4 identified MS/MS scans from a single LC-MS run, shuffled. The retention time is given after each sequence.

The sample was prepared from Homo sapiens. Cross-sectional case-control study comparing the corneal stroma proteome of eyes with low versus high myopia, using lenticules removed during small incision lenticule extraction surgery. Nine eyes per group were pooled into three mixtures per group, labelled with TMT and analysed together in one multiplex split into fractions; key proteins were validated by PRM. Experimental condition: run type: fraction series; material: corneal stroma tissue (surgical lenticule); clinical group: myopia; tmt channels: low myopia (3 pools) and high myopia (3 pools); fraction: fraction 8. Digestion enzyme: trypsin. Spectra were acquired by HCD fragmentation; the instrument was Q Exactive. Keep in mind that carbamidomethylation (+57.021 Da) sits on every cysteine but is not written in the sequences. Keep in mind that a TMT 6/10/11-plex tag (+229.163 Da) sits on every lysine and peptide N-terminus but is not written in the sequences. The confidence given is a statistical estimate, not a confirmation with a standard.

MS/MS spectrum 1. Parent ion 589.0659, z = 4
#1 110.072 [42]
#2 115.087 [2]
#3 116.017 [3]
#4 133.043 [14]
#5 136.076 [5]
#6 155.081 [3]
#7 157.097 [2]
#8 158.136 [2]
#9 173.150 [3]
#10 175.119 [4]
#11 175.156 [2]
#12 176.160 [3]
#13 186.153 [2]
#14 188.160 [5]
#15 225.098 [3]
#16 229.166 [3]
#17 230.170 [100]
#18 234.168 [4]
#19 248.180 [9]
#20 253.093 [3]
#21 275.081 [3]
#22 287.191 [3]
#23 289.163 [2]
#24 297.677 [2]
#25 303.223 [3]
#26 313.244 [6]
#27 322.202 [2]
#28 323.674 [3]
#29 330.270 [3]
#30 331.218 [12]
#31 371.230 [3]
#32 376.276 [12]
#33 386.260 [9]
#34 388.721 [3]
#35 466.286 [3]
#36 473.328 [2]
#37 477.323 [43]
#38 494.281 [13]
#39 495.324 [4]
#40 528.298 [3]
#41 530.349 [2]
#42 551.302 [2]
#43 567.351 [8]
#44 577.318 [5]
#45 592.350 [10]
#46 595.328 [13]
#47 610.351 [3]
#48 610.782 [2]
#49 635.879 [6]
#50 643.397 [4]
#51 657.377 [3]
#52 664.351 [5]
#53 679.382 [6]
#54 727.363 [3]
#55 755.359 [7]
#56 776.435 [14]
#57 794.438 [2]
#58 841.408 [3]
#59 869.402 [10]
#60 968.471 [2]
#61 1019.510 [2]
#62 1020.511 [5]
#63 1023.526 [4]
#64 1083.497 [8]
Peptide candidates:
  TYTCNVDHKPSN(deam)TK - 0.99
Marked peaks:
ion	m/z
tag ion	230.170
y2	477.323
immonium H	110.072
immonium C(cam)	133.043
y5	776.435
b3	595.328
b2	494.281
b1	331.218
y1	376.276
y3	592.350
b5	869.402
b7	1083.497
y6++	567.351
b4	755.359
y4	679.382
y7++	635.879
b3-H2O	577.318
immonium Y	136.076
int HK	495.324
int DH	253.093
a1	303.223
int DHK	610.351
y5++	388.721
int DH-CO	225.098
a5	841.408
a4	727.363
int KPSN(deam)	657.377
a2	466.286
int CN	275.081
b6	968.471
b8++	610.782
tR = 22.5 min

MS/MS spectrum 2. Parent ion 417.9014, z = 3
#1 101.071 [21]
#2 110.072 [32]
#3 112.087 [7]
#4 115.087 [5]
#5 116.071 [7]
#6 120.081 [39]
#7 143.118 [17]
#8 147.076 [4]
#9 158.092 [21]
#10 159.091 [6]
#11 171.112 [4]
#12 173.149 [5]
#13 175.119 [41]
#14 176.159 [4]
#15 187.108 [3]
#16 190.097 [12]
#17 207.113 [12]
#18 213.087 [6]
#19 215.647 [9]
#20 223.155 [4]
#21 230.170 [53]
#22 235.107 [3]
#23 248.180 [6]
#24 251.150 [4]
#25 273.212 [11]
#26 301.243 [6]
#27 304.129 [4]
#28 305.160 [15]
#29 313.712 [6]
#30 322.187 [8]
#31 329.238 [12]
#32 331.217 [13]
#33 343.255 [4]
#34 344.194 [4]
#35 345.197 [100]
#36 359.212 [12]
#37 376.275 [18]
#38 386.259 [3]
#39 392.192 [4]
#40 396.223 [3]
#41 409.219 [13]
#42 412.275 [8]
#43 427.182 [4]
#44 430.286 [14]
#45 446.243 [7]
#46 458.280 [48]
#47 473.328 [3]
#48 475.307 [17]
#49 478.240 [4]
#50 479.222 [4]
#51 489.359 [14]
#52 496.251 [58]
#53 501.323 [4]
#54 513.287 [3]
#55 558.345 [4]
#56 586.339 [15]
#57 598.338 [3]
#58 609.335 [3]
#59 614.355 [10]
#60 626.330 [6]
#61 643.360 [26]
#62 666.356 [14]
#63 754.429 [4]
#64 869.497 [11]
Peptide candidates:
  N(deam)LQGISSFR - 0.99
Marked peaks:
ion	m/z
b1	345.197
y4	496.251
tag ion	230.170
b2	458.280
y1	175.119
immonium F	120.081
b4	643.360
y1-NH3	158.092
immonium Q	101.071
int GI-CO	143.118
y2-NH3	305.160
b3	586.339
y6	666.356
a2	430.286
y3	409.219
int SF-CO	207.113
y2	322.187
immonium R-NH3	112.087
b4-NH3	626.330
y3-NH3	392.192
a3	558.345
y4-H2O	478.240
y4-NH3	479.222
int GI	171.112
int SF	235.107
y5	609.335
tR = 54.0 min

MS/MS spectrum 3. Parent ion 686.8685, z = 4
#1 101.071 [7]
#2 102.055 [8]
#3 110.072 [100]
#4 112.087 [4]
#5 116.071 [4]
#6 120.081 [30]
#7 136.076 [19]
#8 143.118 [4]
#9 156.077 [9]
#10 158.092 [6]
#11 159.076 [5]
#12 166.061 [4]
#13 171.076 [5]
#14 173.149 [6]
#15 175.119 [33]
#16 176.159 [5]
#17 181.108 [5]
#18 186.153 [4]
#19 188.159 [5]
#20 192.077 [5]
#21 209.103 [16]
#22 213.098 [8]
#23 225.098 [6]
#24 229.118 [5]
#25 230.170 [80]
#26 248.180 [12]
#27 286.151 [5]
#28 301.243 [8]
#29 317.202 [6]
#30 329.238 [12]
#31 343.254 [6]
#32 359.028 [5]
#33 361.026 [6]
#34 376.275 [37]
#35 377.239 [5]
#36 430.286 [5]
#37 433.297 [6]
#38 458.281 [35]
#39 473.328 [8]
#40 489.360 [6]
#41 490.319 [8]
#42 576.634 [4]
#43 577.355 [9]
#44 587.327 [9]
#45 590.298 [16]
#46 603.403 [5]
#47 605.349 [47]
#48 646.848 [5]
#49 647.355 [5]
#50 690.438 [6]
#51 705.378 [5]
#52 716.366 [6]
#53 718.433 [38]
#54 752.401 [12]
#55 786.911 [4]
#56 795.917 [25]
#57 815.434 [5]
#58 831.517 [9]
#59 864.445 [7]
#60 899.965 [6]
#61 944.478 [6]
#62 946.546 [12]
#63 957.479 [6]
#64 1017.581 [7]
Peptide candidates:
  VEFLLN(deam)AHSSKDEVQ(deam)NAVQR - 0.90
  VEFLLN(deam)AHSSKDEVQN(deam)AVQR - 0.05
Localization is not certain.
Marked peaks, assuming the first:
ion	m/z
immonium H	110.072
tag ion	230.170
b3	605.349
b4	718.433
b2	458.281
y1	175.119
immonium F	120.081
y12++	795.917
int AH	209.103
b6	946.546
y11++	752.401
b1	329.238
a3	577.355
y5	587.327
b5	831.517
immonium E	102.055
a1	301.243
immonium Q	101.071
b7	1017.581
y13++	864.445
y8	944.478
a4	690.438
y6	716.366
y14++	899.965
y1-NH3	158.092
y15++	957.479
int HS	225.098
int SSKD	647.355
int LN(deam)	229.118
int AH-CO	181.108
a2	430.286
y7	815.434
y2-NH3	286.151
y13+++	576.634
immonium R-NH3	112.087
y12-H2O++	786.911
tR = 61.0 min

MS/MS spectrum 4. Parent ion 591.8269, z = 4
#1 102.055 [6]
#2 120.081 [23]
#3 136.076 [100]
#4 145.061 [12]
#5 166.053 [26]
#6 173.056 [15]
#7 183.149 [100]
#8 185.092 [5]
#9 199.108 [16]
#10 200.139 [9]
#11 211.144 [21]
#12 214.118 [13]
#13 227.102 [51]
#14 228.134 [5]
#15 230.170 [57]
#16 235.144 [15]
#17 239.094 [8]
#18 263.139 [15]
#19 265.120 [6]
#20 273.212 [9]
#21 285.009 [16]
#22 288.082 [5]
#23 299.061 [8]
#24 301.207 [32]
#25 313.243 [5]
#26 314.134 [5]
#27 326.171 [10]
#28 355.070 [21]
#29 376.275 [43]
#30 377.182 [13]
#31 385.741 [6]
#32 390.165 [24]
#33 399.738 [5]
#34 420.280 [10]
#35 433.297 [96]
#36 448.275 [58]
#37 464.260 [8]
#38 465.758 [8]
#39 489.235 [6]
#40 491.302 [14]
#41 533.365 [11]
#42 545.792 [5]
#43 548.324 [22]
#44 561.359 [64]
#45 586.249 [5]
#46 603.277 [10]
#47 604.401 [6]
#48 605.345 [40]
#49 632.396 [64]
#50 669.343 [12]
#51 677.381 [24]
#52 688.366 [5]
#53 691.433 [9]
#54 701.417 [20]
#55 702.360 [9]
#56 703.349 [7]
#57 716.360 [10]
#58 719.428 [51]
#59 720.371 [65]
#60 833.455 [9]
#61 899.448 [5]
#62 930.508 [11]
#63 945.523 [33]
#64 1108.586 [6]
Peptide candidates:
  AFLASPEYVNLPIN(deam)GN(deam)GK - 0.99
Marked peaks:
ion	m/z
int LP-CO	183.149
immonium Y	136.076
y2	433.297
y5	720.371
b3	561.359
b4	632.396
b2	448.275
tag ion	230.170
b5	719.428
int PE	227.102
y1	376.275
y4	605.345
b7	945.523
b1	301.207
int PEY	390.165
immonium F	120.081
y3	548.324
int LP	211.144
b5-H2O	701.417
int PE-CO	199.108
int YV	263.139
int YV-CO	235.144
int N(deam)G	173.056
int YVN	377.182
int VN	214.118
int N(deam)G-CO	145.061
y7	930.508
a3	533.365
int PEYVN	603.277
int PIN(deam)	326.171
int PEYVNL	716.360
a2	420.280
y6	833.455
a1	273.212
a5	691.433
int NL-CO	200.139
y7++	465.758
y5-NH3	703.349
int PEYV	489.235
immonium E	102.055
a4	604.401
b8	1108.586
int NL	228.134
int SPE	314.134
int SP	185.092
int N(deam)GN(deam)	288.082
tR = 79.1 min